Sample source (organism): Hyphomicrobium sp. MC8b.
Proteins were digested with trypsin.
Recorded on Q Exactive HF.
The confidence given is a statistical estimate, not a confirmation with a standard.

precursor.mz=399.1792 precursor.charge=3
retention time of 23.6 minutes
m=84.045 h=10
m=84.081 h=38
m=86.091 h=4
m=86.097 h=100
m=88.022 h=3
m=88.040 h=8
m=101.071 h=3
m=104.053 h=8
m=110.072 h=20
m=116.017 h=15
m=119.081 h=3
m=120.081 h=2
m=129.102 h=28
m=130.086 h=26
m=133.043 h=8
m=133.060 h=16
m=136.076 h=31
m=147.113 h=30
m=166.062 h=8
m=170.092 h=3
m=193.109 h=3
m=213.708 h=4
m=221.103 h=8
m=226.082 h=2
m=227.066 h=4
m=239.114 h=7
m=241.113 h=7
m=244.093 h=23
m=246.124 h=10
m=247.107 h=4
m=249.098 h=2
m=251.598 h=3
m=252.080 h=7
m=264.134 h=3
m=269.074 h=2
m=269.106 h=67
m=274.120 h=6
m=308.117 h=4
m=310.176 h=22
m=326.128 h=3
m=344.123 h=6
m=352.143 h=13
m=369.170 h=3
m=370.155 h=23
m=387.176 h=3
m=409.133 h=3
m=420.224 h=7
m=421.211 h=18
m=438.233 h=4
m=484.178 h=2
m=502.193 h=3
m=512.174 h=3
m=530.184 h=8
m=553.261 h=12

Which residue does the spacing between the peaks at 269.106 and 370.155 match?
Measured gap 101.049 versus residue mass 101.048: a match to threonine (T).

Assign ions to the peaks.
mz,ion
147.11,y1+
310.18,y2+
438.23,y3+
553.26,y4+
269.11,b2+
370.16,b3+
530.18,b4+
129.10,y1-H2O+
130.09,y1-NH3+
420.22,y3-H2O+
421.21,y3-NH3+
352.14,b3-H2O+
512.17,b4-H2O+
241.11,a2+
502.19,a4+
221.10,internal HT-H2O
239.11,internal HT
244.09,internal DQ
246.12,internal C[Carbamidomethyl]L-CO
274.12,internal C[Carbamidomethyl]L
84.05,immonium Q-NH3
84.08,immonium K-NH3
86.10,immonium L/I
88.04,immonium D
101.07,immonium Q
104.05,immonium M
110.07,immonium H
133.04,immonium C(cam)
136.08,immonium Y

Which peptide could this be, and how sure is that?
#1 MHTC[Carbamidomethyl]LDQYK (confidence 99%)

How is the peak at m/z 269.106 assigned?
m/z 269.106 is due to b2+, that is, the first 2 residues (MH), charge 1+.